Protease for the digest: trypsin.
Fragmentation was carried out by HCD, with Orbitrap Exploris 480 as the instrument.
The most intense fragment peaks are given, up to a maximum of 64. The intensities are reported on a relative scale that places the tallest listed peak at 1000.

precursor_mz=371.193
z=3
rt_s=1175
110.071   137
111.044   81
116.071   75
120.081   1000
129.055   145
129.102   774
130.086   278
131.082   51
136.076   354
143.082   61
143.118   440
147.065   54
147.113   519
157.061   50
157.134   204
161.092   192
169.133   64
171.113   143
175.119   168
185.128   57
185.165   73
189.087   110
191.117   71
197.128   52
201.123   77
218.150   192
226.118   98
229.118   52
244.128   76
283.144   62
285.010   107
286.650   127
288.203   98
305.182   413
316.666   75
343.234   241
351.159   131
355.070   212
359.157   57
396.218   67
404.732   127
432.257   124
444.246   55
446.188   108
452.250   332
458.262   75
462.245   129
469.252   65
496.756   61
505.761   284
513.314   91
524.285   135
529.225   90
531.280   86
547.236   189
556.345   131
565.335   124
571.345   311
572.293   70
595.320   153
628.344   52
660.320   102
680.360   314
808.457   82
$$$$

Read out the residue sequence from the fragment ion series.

From precursor m/z 371.193 and charge 3+, the neutral mass comes to 1110.557 Da.

We read the y series from the C-terminus, starting from water plus a proton (19.018):
y1 147.113: +128.095 = K
y2 218.150: +71.037 = A
y3 305.182: +87.032 = S
y4 452.250: +147.068 = F
y5 565.335: +113.085 = L/I
y6 680.360: +115.025 = D
y7 808.457: +128.097 = K
Intact peptide (MH+) less the final y ion: 303.11 = residues not identified by this step

b series (read from the N-terminus; start 1.007, a proton):
b2 189.087: +188.080 = tentatively G + M, or S + T, order unknown
b 547.236: +358.149 = residues not identified by this step
b 660.320: +113.084 = L/I

The complement of y 808.457 lies 115.03 from b 189.087: D

That gives {188.080}DKDLFSAK; these steps do not settle the rest. L = Leu or Ile.

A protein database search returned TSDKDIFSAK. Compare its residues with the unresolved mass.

188.080 Da is TS, whose residues add up to 188.080.
Whole peptide: calculated 1110.556 Da, measured 1110.557.

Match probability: 0.99
Interpreted peaks: [(147.113, "y1"), (218.150, "y2"), (305.182, "y3"), (452.250, "y4"), (565.335, "y5"), (680.360, "y6"), (808.457, "y7"), (404.732, "y7(2+)"), (462.245, "y8(2+)"), (505.761, "y9(2+)"), (189.087, "b2"), (547.236, "b5"), (660.320, "b6"), (129.102, "y1-18"), (130.086, "y1-17"), (201.123, "y2-17"), (396.218, "y7-17(2+)"), (496.756, "y9-18(2+)"), (529.225, "b5-18"), (161.092, "a2"), (229.118, "int DI"), (244.128, "int DK"), (359.157, "int DKD"), (446.188, "int SDKD"), (120.081, "imm(F)")]